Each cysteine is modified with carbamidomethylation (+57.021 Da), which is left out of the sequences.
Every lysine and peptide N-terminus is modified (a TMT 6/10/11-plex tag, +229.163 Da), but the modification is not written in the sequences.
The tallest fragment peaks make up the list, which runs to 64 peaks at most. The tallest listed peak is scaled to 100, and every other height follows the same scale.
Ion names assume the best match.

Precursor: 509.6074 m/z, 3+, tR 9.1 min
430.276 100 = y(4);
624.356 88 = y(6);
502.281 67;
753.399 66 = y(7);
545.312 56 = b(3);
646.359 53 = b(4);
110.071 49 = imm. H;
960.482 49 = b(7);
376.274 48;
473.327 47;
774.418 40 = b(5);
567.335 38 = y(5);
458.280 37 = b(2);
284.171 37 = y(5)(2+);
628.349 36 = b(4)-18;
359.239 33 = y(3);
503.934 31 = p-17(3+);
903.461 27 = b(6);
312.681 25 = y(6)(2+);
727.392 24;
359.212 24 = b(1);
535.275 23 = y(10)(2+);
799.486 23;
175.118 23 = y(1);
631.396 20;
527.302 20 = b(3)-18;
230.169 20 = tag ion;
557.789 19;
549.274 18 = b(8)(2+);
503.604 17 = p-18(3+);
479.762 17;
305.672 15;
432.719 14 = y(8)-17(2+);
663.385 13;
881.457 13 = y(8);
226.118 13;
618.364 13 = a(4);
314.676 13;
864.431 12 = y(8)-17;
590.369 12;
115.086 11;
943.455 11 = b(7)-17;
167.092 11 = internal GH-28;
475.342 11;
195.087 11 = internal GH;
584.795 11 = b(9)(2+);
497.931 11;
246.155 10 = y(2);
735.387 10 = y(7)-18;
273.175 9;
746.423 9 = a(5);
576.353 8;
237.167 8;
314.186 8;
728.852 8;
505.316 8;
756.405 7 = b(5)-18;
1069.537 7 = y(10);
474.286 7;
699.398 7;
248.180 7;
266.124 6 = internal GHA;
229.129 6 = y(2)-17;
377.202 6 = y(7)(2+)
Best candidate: EVSTQEGHALAR - secure
Formula: C61[13C]4H108N19[15N]O22; Monoisotopic mass: 1525.8052 Da; Matched intensity: 71%; Cleavages seen: 11 of 11; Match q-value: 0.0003; Neutral mass: 1525.800 Da; Order not fixed by the main ion series: none
Apparently also in the isolation window: GSQPQPASAPK, 3+, precursor 509.29. Ions: y(1) 376.274, y(2) 473.327, b(3) 502.281, y(4) 631.396, b(5) 727.392, y(6) 799.486

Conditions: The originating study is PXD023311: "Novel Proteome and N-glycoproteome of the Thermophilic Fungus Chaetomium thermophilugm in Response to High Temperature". The biological source of the sample is Thermochaetoides thermophila. The study asks how the thermophilic fungus Chaetomium thermophilum adapts to high temperature. Mycelia grown for 3 days at the minimum, optimum and maximum growth temperatures (30, 50 and 55 °C) were compared by TMT-labelled quantitative proteomics and HILIC-enriched N-glycoproteomics. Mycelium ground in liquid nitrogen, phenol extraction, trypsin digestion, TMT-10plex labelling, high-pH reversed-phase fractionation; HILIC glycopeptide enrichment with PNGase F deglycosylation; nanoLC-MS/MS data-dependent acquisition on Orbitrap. Conditions of this sample: strain: CGMCC 3.17990; material: mycelium; medium: CCM medium; time: 3 days growth; temperature: 30, 50 and 55 °C mixed in one TMT set; fraction: 6. Proteins were digested with trypsin. How were the spectra acquired? On Q Exactive Plus, using HCD.